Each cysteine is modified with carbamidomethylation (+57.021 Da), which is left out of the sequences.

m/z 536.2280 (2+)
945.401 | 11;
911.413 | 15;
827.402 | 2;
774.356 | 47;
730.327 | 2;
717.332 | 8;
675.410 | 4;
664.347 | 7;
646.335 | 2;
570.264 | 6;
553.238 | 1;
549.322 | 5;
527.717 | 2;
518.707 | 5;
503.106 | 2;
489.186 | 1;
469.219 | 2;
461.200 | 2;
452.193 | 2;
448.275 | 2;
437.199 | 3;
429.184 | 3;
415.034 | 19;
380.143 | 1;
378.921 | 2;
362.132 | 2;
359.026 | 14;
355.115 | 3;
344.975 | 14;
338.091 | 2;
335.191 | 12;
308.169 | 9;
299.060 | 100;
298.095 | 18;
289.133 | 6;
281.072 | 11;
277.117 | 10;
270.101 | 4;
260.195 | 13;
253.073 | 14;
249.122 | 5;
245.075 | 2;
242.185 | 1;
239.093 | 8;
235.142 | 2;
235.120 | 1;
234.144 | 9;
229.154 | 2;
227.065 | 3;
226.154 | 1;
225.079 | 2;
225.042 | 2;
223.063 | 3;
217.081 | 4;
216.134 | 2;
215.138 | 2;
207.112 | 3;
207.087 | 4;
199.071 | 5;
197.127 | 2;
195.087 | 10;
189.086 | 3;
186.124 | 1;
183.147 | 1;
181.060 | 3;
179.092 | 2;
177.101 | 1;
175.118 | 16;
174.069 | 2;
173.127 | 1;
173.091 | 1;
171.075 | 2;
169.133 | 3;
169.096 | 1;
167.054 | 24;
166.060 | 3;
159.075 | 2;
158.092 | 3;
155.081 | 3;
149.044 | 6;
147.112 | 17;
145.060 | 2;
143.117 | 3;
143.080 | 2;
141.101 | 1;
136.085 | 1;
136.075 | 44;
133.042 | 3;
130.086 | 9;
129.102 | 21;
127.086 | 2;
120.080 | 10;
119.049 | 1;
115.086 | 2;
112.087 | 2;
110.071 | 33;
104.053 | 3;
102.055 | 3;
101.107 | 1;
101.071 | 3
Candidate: CHGFTYMR
P(correct): 99%
Mods: only the fixed ones
Chemical formula: C46H66N14O12S2
Theoretical neutral mass: 1070.4426 Da
Precursor mass error: -1.1 ppm
Matched intensity: 32%
Precursor neutral mass: 1070.441 Da
Residues the ladder does not order: Y6-M7
Labelled peaks: 774.36 [y6], 136.08 [imm Y], 110.07 [imm H], 298.10 [b2], 175.12 [y1], 911.41 [y7], 120.08 [imm F], 717.33 [y5], 289.13 [y2-NH3], 570.26 [y4], 270.10 [a2], 158.09 [y1-NH3], 104.05 [imm M], 133.04 [a1], 355.12 [b3], 527.72 [parent-NH3++], 469.22 [y3], 452.19 [y3-NH3], 112.09 [imm R-NH3], 553.24 [y4-NH3]

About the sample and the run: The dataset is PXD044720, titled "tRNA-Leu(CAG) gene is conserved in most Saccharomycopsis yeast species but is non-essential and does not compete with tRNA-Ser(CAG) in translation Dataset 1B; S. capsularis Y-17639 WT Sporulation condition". Source organism: Saccharomycopsis capsularis. Sample details: strain: Y-17639; genotype: wild type; material: cells; medium: YM agar; time: 24 days; condition: sporulation. Digestion of the proteins employed trypsin. Which instrument? Q Exactive. The peak lists were processed by MaxQuant, which moves fragments of known charge to their 1+ m/z.